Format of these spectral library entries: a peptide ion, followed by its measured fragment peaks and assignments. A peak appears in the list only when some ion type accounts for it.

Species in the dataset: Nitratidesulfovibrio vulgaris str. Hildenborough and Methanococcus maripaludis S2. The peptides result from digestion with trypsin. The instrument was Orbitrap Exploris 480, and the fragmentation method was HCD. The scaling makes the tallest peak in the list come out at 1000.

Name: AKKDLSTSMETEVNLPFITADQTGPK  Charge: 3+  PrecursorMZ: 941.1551
120.081|39 Imm-F
129.103|222 y1-H2O+
200.140|76 b2+
214.119|47 int VN
217.135|98 int PF-CO
231.098|49 int ET
245.130|155 int PF
358.215|54 int LPF
402.237|40 y4+
530.296|71 y5+
587.811|288 y11++
643.382|72 b6+
645.323|91 y6+
652.315|44 b12-H2O++
652.821|45 b12-H2O++ 13C
661.326|97 b12++
710.858|110 b13++
716.360|145 y7+
767.880|201 b14++
768.380|284 b14++ 13C
815.913|68 b15-NH3++
817.409|385 y8+
824.421|178 b15++
824.922|261 b15++ 13C
930.493|227 y9+
1077.562|135 y10+
1091.547|55 b10+
1174.615|1000 y11+
1321.631|55 b12+
1401.745|57 y13+
1402.742|79 y13+ 13C
Reliability: very high, 99%

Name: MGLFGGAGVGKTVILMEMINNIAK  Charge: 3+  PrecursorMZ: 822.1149
102.056|127 Imm-E
104.053|473 Imm-M
120.081|842 Imm-F
129.103|927 y1-H2O+
147.114|210 y1+
186.125|176 int GK
189.070|620 b2+
201.125|167 y2-NH3+
214.120|167 int GVG
218.152|260 y2+
261.092|138 int ME
274.161|144 a3+
302.155|868 b3+
342.179|133 int INN
421.229|179 a4+
445.278|183 y4+
449.227|130 b4+
538.786|192 b12++
542.301|134 y5-NH3+
559.322|584 y5+
579.317|146 b13-H2O++
588.318|119 b13++
672.407|539 y6+
790.397|211 b9+
803.450|697 y7+
831.444|121 b17++
932.490|838 y8+
980.048|158 y19++
1001.510|152 b20-H2O++
1008.555|523 y20++
1063.535|1000 y9+
1076.569|232 b12+
1082.091|398 y21++
1175.638|351 b13+
1176.622|737 y10+
1288.708|256 b14+
1289.698|554 y11+
1388.795|243 y12+
Reliability: very high, 99%

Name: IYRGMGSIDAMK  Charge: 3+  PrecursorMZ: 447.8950
104.053|234 Imm-M
129.103|473 y1-H2O+
130.087|216 y1-NH3+
136.076|194 Imm-Y
147.113|402 y1+
278.155|205 y2+
349.192|253 y3+
464.219|424 y4+
577.305|143 y5+
605.790|113 y11-H2O++
614.797|1000 y11++
678.342|117 b6+
721.363|130 y7+
747.364|115 b7-H2O+
765.375|279 b7+
Reliability: very high, 99%

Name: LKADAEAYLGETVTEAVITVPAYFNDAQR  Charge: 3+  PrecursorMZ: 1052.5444
101.071|55 Imm-Q
120.081|114 Imm-F
136.076|178 Imm-Y
169.098|55 int PA
175.119|80 y1+
213.160|49 int VI
215.140|56 int IT
296.198|48 b3-NH3+
541.259|113 y9++
699.370|55 b7+
722.869|74 b14-H2O++
750.360|57 y6+
787.396|60 b15-H2O++
796.396|56 b15++
822.910|63 b16-H2O++
831.922|138 b16++
862.431|74 b8+
881.441|69 b17++
913.428|77 y7+
947.473|49 y17++
975.517|54 b9+
979.516|86 b19-H2O++
984.465|50 y8+
1014.508|47 b10-H2O+
1046.540|101 precursor-H2O+++
1081.510|1000 y9+
1180.589|112 y10+
1281.618|194 y11+
1361.685|58 b13+
1394.703|146 y12+
Reliability: very high, 99%

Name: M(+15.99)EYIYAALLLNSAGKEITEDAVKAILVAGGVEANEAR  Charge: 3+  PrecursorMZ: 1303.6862
246.155|158 y2+
277.086|201 b2+
440.150|597 b3+
553.232|278 b4+
560.284|183 y5+
716.299|161 b5+
787.334|190 b6+
858.365|246 b7+
902.443|926 y9+
971.458|328 b8+
973.474|1000 y10+
1072.539|606 y11+
1084.545|289 b9+
1121.541|172 b20++
1185.625|709 y12+
1297.657|358 precursor-H2O+++
1298.008|279 precursor-NH3+++
1299.701|255 y26++
1356.718|662 y27++
1362.708|285 b25++
1369.756|393 y14+
1468.812|203 b27++
1469.802|382 y29++
1526.326|269 y30++
1561.868|317 y31++
1597.385|245 y32++
1678.880|270 y33++
Reliability: very high, 99%